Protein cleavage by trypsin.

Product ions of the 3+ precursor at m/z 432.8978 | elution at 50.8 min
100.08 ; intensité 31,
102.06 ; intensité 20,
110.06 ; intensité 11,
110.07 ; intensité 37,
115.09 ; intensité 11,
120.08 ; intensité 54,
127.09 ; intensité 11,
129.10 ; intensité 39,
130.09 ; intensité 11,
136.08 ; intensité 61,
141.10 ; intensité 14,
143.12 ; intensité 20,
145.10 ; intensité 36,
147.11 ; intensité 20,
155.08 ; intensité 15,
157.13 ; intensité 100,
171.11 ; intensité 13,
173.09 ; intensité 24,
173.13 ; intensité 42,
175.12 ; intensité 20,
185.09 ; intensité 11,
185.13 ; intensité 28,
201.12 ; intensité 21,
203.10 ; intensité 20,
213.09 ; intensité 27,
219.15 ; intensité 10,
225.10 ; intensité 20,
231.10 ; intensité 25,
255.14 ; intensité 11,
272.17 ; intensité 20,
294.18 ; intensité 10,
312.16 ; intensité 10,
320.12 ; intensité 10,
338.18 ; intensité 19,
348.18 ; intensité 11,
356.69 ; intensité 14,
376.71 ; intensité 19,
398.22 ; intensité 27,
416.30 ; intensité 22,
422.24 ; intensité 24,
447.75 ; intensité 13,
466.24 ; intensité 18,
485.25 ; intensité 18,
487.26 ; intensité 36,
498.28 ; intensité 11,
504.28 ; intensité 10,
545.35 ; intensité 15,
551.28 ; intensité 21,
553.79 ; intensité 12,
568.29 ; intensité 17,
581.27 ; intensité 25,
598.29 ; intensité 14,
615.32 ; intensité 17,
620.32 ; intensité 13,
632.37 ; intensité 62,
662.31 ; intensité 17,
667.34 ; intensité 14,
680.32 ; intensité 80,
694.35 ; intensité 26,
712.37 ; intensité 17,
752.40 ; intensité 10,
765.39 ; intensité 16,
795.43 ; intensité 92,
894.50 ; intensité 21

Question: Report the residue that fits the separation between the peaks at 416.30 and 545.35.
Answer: A residue mass of 129.04, that of glutamate (E), matches the observed gap of 129.05.

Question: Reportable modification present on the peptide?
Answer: Nope.

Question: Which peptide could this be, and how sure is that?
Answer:
  ATETVYSEIRK: 99%

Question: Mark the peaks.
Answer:
  147.11 y1
  416.30 y3
  545.35 y4
  632.37 y5
  795.43 y6
  398.22 y6++
  894.50 y7
  447.75 y7++
  498.28 y8++
  173.09 b2
  129.10 y1-H2O
  130.09 y1-NH3
  553.79 y9-H2O++
  155.08 b2-H2O
  145.10 a2
  102.06 E immonium
  136.08 Y immonium
Apparently also in the isolation window: HSIFTPQTNPR (3+, m/z 433.23): y1 175.12, b2 225.10, y2 272.17, b3 338.18, b4 485.25, y4 487.26, y5 615.32, y6 712.37